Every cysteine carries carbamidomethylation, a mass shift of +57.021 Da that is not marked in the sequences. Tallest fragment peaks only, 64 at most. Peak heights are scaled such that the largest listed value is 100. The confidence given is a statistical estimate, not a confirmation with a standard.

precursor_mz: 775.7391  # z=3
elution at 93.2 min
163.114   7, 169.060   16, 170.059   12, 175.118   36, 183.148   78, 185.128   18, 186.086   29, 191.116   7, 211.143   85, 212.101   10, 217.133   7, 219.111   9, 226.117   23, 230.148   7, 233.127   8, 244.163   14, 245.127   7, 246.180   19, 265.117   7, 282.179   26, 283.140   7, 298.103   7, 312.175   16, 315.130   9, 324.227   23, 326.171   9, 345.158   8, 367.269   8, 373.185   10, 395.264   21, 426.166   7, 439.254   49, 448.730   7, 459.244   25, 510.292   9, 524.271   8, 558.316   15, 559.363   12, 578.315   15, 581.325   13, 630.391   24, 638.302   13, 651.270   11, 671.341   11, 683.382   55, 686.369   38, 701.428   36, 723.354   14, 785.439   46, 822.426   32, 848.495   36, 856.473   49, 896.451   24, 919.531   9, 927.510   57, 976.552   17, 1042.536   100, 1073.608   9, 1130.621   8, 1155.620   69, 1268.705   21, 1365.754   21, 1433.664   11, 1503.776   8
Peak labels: 175.118 [y1], 630.391 [y6], 701.428 [y7], 848.495 [y8], 919.531 [y9], 976.552 [y10], 1073.608 [y11], 1130.621 [y12], 1503.776 [y15], 185.128 [b2], 345.158 [b3], 723.354 [b6], 822.426 [b7]
Likeliest peptide: AICLQHVPFEGPGAFAASLALR, probability 0.99
Chemical formula: C106H165N29O28S; Theoretical neutral mass: 2324.2100 Da; Precursor error: -6.2 ppm; Matched intensity: 18%; Neutral mass: 2324.195 Da; Residues the ladder does not order: A1-I2, L4-H6, P8-E10, A17-L21

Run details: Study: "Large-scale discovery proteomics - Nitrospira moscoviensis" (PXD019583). Taxonomy: Nitrospira moscoviensis. Sample details: run type: fraction series; strain: M-1; genome: NZ_CP011801.1; material: cells; medium: NOB mineral salts medium with nitrite; setting: membrane bioreactor, steady state; extract: soluble protein fraction, high pH reversed-phase fractionated; fraction: high pH fraction 8. Protein cleavage by trypsin. Data acquired on Q Exactive.